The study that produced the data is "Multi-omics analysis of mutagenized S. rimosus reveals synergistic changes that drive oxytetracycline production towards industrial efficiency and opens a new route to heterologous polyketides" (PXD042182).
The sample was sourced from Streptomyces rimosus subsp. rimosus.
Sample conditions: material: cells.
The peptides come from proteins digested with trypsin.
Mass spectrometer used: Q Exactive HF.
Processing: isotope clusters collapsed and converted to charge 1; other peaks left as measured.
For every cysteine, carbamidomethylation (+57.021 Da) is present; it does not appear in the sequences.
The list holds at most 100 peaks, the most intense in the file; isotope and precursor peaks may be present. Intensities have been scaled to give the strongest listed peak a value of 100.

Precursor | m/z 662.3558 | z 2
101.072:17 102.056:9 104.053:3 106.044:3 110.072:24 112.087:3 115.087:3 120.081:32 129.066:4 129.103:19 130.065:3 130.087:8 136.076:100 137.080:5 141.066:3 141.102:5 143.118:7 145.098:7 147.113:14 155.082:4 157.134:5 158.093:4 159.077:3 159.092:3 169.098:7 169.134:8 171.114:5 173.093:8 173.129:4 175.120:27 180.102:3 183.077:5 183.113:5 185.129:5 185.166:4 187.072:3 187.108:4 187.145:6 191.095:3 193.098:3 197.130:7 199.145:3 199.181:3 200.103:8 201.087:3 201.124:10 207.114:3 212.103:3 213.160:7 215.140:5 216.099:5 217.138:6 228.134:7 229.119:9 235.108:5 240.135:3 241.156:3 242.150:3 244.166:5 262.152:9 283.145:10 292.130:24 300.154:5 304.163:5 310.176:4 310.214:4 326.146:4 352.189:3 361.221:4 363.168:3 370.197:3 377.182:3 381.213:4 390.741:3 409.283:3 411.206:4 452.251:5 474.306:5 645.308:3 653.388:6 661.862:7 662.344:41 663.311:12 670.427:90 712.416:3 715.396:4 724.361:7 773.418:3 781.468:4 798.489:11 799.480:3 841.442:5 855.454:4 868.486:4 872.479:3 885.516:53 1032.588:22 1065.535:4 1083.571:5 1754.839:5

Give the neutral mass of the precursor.
1322.697 Da, from (m/z − 1.00728) × 2.

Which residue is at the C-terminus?
Arginine, i.e. R.

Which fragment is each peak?
a2 101.072
Imm-R-NH3 112.087
Imm-F 120.081
b2 129.066
Imm-Y 136.076
Imm-Y isotope 137.080
y1-NH3 158.093
internal-VS-H2O 169.098
internal-PV-CO 169.134
y1 175.120
internal-VL-CO 185.166
internal-VS 187.108
internal-PV 197.130
internal-FS-CO 207.114
internal-VL 213.160
internal-SQ 216.099
internal-FS 235.108
y2 262.152
b3 292.130
internal-PVL 310.214
y3 361.221
internal-FSQ 363.168
y7-H2O++ 390.741
internal-PVLV 409.283
y4 474.306
y6 670.427
y7-NH3 781.468
y7 798.489
y8-NH3 868.486
y8 885.516
y9 1032.588

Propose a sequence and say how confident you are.
  AGYFSQPVLVSR | confident, 99%

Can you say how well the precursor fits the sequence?
Calculation gives m/z 662.3564, hence an error of -0.9 ppm.

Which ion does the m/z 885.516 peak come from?
m/z 885.516 corresponds to y8, i.e. the last 8 residues (SQPVLVSR), charge 1+.